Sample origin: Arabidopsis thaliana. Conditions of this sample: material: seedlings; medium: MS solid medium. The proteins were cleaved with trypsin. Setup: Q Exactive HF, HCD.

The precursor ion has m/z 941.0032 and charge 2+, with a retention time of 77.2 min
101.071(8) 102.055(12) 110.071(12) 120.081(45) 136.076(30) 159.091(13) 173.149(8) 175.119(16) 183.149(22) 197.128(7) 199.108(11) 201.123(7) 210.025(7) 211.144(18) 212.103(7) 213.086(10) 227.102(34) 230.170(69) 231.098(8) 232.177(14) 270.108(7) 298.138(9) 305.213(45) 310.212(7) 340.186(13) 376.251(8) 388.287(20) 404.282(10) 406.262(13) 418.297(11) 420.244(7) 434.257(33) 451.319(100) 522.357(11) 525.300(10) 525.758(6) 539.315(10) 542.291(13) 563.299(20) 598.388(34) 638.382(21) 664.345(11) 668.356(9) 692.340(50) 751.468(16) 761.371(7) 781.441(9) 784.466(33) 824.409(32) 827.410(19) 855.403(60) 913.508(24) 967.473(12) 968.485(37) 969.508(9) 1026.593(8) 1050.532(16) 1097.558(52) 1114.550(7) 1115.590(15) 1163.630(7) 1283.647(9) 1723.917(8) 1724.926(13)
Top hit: (tmtpro)-EEEYIEWFK(tmtpro)
How sure: 0.99
Lower-ranked matches: none found
Formula: C77[13C]14H131N13[15N]4O25
Mass error: +3.5 ppm
Matched intensity: 48%
Precursor neutral mass: 1879.992 Da
Annotation: y1 451.319, y2 598.388, y3 784.466, y4 913.508, y5 1026.593, b1 434.257, b2 563.299, b3 692.340, b4 855.403, b5 968.485, a1 406.262, a3 664.345, a4 827.410, E immonium 102.055, F immonium 120.081, Y immonium 136.076, W immonium 159.091, intact tag 305.213